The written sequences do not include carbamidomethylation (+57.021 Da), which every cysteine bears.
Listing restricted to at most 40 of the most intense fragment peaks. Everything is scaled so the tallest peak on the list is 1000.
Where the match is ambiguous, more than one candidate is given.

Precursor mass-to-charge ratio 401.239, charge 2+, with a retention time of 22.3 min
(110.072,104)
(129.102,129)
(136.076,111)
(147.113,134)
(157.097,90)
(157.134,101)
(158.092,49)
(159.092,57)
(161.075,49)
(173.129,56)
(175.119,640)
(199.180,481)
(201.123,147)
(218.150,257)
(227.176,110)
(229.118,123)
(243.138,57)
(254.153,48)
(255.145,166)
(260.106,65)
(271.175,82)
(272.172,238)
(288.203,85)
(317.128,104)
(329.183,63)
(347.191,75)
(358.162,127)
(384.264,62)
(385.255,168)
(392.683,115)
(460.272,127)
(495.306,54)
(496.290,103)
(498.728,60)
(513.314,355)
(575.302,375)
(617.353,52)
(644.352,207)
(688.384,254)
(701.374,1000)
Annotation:
a2 199.180
y5 575.302
y2 218.150
y6 688.384
y2-NH3 201.123
y1 147.113
y1-H2O 129.102
y4 460.272
internal DLE 358.162
b2 227.176
y3 347.191
y3-H2O 329.183
Best hit: IIDLEAK - secure
Monoisotopic mass: 800.4644 Da
Share of listed intensity explained: 34%
Bond coverage: 6 of 6
Observed mass: 800.463 Da
Residues the ladder does not order: none

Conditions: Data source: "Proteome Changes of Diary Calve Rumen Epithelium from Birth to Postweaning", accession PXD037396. The sample derives from Bos taurus. Sample details: strain: Holstein; material: rumen epithelium. Proteins were subjected to digestion with trypsin. Fragment spectra were generated by HCD and measured on Q Exactive HF.